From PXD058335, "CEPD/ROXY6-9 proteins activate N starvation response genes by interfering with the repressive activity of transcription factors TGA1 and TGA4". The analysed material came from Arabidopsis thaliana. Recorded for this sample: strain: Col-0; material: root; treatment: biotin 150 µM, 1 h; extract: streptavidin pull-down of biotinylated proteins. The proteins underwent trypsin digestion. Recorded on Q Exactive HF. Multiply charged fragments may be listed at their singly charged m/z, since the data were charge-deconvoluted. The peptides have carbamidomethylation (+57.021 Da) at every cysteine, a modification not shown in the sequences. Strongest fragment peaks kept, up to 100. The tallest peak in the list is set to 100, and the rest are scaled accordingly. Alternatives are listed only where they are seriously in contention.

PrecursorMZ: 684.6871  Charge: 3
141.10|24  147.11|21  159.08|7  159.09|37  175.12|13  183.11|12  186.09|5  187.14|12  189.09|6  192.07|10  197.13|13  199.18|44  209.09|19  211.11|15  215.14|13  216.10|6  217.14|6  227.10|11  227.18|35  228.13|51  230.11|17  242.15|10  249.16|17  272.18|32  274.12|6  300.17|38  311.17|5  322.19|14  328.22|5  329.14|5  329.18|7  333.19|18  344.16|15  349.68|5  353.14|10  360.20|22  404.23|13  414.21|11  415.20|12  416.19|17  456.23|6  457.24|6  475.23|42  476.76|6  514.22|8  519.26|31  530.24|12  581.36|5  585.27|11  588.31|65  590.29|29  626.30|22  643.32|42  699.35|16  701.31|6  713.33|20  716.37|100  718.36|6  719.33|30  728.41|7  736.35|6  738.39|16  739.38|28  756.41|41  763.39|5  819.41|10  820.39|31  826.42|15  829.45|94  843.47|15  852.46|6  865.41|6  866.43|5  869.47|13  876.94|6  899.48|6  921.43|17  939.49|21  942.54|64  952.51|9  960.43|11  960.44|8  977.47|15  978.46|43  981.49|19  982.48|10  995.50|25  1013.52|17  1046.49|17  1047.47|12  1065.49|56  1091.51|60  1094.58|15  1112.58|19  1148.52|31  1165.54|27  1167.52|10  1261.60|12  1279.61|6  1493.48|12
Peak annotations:
175.12,y1 +R
456.23,y4 +GHS
585.27,y5 +E
713.33,y6 +Q
826.42,y7 +L
939.49,y8 +L
876.94,y16^2
300.17,b2 +LW
415.20,b3 +D
272.18,a2
159.09,imm. W
Putative peptide: LWDINTGAELLLQEGHSR
Conf.: 0.90
Other possibilities: none close
Precursor mass error: -2.0 ppm; Share of listed intensity explained: 11%; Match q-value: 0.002; Precursor neutral mass: 2051.039 Da